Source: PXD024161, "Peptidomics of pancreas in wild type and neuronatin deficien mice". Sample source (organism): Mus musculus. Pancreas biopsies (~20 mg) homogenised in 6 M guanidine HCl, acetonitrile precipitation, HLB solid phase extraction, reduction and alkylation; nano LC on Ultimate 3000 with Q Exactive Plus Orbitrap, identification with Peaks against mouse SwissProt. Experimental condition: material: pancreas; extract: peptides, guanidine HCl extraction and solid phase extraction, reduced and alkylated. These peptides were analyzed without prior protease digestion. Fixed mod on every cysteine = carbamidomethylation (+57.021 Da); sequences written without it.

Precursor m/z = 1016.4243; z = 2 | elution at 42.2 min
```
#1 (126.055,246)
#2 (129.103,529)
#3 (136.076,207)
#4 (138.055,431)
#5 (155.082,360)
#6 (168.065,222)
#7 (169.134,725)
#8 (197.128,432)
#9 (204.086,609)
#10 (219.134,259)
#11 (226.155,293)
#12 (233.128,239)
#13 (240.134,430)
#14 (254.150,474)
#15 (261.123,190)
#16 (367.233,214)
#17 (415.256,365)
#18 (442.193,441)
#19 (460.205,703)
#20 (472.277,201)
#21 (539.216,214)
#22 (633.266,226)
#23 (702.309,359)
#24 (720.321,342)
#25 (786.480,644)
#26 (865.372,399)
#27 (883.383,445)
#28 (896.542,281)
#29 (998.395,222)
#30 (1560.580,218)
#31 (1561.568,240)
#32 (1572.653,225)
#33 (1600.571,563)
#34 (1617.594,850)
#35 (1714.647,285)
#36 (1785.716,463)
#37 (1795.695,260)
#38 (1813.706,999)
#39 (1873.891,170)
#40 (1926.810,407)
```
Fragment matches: [(1813.706, "b15"), (1617.594, "b13"), (169.134, "int. PV-CO"), (460.205, "b4"), (1600.571, "b13-NH3"), (254.150, "int. GPV"), (1785.716, "a15"), (883.383, "b7"), (442.193, "b4-H2O"), (197.128, "int. PV"), (240.134, "b2-H2O"), (1926.810, "b16"), (865.372, "b7-H2O"), (415.256, "y4"), (155.082, "int. GP"), (702.309, "b6-H2O"), (720.321, "b6"), (1714.647, "b14"), (1795.695, "b15-H2O"), (219.134, "y2"), (233.128, "int. PY-CO"), (1572.653, "y13"), (1560.580, "b12"), (367.233, "int. GPVL"), (539.216, "int. DPYY"), (136.076, "immonium Y"), (472.277, "y5"), (261.123, "int. PY")]
Leading candidate: EKSDPYYDNCCQGPVLS, probability 0.99
Modifications: only the fixed ones; Calculated monoisotopic mass: 2030.8350 Da; Error: -0.5 ppm; Intensity explained: 73%; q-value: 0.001; From protein: Syncollin (Sycn, Q8VCK7); Position in protein: 43-59; Organism: Mus musculus; Measured neutral mass: 2030.834 Da; Order taken from the database: E1-D4, P5-Y6, D8-Q12